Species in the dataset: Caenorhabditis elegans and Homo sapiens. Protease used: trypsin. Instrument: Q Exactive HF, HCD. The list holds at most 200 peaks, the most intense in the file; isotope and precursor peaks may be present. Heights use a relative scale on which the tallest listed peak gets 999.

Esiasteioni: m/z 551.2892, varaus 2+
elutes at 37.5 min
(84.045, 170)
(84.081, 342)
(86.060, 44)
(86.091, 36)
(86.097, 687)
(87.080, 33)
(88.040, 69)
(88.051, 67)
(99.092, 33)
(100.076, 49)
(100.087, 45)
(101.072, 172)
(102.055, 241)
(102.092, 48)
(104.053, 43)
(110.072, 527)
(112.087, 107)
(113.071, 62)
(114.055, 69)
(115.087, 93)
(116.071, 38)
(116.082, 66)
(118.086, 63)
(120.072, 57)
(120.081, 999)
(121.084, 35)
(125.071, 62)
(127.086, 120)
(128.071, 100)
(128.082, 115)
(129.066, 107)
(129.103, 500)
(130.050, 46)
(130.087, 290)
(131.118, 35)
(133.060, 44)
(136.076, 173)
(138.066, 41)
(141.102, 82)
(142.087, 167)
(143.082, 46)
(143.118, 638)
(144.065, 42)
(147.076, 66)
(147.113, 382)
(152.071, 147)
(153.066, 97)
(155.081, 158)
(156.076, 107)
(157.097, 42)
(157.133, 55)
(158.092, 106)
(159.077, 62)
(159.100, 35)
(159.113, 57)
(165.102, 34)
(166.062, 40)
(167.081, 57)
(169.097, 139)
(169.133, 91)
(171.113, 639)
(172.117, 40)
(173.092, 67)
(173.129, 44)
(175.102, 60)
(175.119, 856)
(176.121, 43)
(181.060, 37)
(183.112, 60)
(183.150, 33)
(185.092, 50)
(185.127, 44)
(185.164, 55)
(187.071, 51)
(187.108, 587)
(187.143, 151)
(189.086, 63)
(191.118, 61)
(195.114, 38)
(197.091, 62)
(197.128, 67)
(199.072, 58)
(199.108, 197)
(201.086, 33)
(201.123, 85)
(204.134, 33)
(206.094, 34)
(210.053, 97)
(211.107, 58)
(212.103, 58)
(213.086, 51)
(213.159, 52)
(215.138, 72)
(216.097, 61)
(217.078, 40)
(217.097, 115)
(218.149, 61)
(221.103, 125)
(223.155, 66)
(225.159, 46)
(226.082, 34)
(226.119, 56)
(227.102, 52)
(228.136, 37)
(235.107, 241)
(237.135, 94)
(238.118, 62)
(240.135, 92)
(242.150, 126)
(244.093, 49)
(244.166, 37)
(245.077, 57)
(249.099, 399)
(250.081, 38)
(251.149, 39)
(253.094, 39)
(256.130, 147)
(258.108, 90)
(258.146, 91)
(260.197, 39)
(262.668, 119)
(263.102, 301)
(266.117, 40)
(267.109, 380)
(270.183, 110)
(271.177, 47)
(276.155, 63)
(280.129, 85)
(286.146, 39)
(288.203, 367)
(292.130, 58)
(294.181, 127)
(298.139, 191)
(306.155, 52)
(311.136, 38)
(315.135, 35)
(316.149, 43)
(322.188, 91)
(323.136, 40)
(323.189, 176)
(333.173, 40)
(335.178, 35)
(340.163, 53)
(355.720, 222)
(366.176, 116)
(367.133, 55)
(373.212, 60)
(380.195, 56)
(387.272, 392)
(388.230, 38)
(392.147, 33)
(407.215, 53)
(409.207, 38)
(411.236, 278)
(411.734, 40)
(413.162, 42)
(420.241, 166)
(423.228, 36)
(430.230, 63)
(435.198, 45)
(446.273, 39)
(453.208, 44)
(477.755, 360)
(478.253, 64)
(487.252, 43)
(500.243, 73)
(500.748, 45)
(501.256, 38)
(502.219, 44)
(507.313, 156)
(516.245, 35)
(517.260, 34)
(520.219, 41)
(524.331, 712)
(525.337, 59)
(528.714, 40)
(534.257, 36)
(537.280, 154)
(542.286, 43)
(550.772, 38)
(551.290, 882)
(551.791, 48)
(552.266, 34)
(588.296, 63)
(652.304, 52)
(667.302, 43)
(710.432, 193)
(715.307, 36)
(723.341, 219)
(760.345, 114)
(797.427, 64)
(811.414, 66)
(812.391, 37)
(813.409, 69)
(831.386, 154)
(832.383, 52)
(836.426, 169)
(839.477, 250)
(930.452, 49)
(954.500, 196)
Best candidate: FDEK[Carboxymethyl]HVIR
Posterior probability: 75%
Other contenders: none of these (prob. 25%)
Observed mass: 1100.564 Da
Fragment assignments:
84.045: imm(E-18)
86.097: imm(L/I)
88.040: imm(D)
102.055: imm(E)
110.072: imm(H)
112.087: imm(R-17)
120.081: imm(F)
121.084: imm(F)+i
158.092: y1-17
175.119: y1
176.121: y1+i
235.107: a2
262.668: y4(2+)
263.102: b2
271.177: y2-17
288.203: y2
355.720: y5(2+)
387.272: y3
392.147: b3
411.236: y6-18(2+)
420.241: y6(2+)
435.198: internal EK[Carboxymethyl]H-18
453.208: internal EK[Carboxymethyl]H
477.755: y7(2+)
478.253: y7(2+)+i
524.331: y4
525.337: y4+i
542.286: precursor-18(2+)
551.290: precursor(2+)
551.791: precursor(2+)+i
710.432: y5
715.307: b5
839.477: y6
954.500: y7